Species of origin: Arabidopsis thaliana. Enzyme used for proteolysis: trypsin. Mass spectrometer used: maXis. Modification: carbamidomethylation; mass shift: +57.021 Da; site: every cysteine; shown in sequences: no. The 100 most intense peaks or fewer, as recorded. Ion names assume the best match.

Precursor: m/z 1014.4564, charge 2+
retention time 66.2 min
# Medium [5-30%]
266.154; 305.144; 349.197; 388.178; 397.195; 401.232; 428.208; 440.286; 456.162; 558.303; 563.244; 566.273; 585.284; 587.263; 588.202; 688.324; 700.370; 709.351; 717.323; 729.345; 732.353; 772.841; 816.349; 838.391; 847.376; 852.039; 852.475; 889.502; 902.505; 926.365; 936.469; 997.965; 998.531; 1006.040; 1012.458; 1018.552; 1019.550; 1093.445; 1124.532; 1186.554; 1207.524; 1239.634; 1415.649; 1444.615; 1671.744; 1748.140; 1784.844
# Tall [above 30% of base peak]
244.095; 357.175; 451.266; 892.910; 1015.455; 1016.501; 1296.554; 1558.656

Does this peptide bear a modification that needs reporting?
No, none to report.

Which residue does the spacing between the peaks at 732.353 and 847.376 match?
The spacing of 115.023 matches aspartate (D), whose residue mass is 115.027.

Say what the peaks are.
{"451.266": "y3 +IYR", "709.351": "y5 +EE", "838.391": "y6 +E", "1296.554": "y10", "1558.656": "y12 +DF", "1671.744": "y13 +L", "1784.844": "y14 +I", "892.910": "y14++", "244.095": "b2 +NE", "357.175": "b3 +I", "585.284": "b5 +LD", "732.353": "b6 +F", "847.376": "b7 +D"}

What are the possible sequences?
NEILDFDDEVEEEIYR - very strong